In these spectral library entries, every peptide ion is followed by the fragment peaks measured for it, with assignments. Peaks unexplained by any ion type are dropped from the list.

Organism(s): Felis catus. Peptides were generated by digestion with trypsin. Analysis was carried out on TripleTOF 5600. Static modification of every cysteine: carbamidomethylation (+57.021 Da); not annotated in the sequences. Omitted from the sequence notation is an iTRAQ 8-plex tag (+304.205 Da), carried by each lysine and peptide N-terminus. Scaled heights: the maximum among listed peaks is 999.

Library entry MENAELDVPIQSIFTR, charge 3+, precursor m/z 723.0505
175.118	430	y(1)
305.210	820	cleaved tag
436.246	493	b(1)
623.348	293	y(5)
679.336	371	b(3)
734.385	381	y(6)-NH3
750.365	273	b(4)
751.407	917	y(6)
879.421	234	b(5)
961.543	999	y(8)
1107.528	566	b(7)
1189.579	550	b(8)-NH3
Probability correct: 99%